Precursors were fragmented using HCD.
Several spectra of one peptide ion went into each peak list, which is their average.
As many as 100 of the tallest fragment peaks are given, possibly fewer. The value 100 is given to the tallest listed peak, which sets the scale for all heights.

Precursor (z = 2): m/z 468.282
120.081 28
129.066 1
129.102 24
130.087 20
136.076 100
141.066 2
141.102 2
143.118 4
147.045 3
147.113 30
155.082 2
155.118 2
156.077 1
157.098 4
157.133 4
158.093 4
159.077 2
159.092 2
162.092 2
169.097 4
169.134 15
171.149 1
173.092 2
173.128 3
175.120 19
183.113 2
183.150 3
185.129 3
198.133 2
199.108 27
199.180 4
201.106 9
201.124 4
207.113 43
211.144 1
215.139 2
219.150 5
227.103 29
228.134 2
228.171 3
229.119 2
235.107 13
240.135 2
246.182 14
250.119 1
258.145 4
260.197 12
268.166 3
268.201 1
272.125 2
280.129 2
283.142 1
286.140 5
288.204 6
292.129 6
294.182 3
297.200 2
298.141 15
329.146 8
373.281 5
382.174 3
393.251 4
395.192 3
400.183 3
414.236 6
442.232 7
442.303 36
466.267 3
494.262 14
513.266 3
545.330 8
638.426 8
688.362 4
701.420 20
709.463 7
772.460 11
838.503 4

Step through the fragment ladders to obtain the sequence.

The precursor, m/z 468.282 with charge state 2+, has neutral mass 934.549 Da.

From a start of water plus a proton (19.018), the y ions read from the C-terminal end:
y1 147.113: +128.095 = K
y2 246.182: +99.069 = V
y4 442.303: +196.121 = perhaps P + V (order unknown)
y6 638.426: +196.123 = perhaps P + V (order unknown)
y7 709.463: +71.037 = A
y8 838.503: +129.040 = E
Delta (MH+ - last y): 97.05 = P

b series, read from the N-terminus, starting from a proton (1.007):
b2 227.103: +226.096 = perhaps E + P (order unknown)
b3 298.141: +71.038 = A
b4 395.192: +97.051 = P
b5 494.262: +99.070 = V

Sequence with mass gaps: PEAPV[196.121]VK.

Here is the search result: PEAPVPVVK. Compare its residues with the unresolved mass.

- PV: calculated 196.121, observed 196.121
The whole peptide comes to 934.549 Da, against 934.549 measured.

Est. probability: 99%
Peak identities:
mz,ion
129.10,y1-H2O
130.09,y1-NH3
147.11,y1
199.11,a2
227.10,b2
228.17,y2-H2O
246.18,y2
268.17,APV internal
280.13,b3-H2O
294.18,PVP internal
298.14,b3
393.25,PVPV internal
395.19,b4
442.30,y4
466.27,a5
494.26,b5
638.43,y6
709.46,y7
838.50,y8